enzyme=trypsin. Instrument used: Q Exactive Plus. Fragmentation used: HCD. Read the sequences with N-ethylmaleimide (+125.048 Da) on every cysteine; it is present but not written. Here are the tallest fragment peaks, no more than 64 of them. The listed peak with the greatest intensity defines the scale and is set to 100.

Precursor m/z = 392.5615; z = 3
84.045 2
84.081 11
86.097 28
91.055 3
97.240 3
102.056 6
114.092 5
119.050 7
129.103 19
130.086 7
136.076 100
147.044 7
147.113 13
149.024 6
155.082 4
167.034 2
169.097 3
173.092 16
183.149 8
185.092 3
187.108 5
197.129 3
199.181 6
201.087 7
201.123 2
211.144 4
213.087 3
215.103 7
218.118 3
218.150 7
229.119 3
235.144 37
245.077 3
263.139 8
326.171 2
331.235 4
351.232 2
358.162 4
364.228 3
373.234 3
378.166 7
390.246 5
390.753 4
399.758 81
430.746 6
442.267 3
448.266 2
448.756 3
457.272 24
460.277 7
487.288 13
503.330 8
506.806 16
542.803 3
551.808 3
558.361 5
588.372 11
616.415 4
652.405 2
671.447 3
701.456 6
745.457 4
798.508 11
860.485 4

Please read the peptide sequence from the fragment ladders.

With m/z 392.5615 and charge 3+, the precursor has a neutral mass of 1174.663 Da.

The y ions, taken from the C-terminus, build up from water plus a proton (19.018):
y1 147.113: +128.095 = K
y2 218.150: +71.037 = A
y3 331.235: +113.085 = L/I
y4 460.277: +129.042 = E
y5 588.372: +128.095 = K
y6 701.456: +113.084 = L/I
y7 798.508: +97.052 = P
From the last y ion to the whole peptide (MH+): 377.16 = a gap that this step does not resolve

b-ion ladder, read starting at the N-terminus, from a single proton (1.007):
b2 263.139: +262.132 = a gap consistent with V + Y
b3 378.166: +115.027 = D

Together the steps give [262.132 Da]DPLKELAK, with each open stretch written as its mass. Each L may be isoleucine.

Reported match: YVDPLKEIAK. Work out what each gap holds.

- YV: calculated 262.132, observed 262.132
Whole peptide: calculated 1174.660 Da, measured 1174.663.

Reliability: near certain, 99%
Peak labels: {"imm(E-18)": 84.045, "imm(K-17)": 84.081, "imm(L/I)": 86.097, "imm(E)": 102.056, "y1-18": 129.103, "y1-17": 130.086, "imm(Y)": 136.076, "y1": 147.113, "int. PL-28": 183.149, "int. DP-28": 185.092, "int. VD-28": 187.108, "y2-17": 201.123, "int. PL": 211.144, "int. DP": 213.087, "int. VD": 215.103, "y2": 218.150, "a2": 235.144, "b2": 263.139, "int. DPL": 326.171, "y3": 331.235, "y6(2+)": 351.232, "b3": 378.166, "y7-18(2+)": 390.753, "y7(2+)": 399.758, "y4-18": 442.267, "y8-18(2+)": 448.266, "y8-17(2+)": 448.756, "y8(2+)": 457.272, "y4": 460.277, "y9(2+)": 506.806, "y5": 588.372, "int. PLKEIA": 652.405, "y6": 701.456, "y7": 798.508}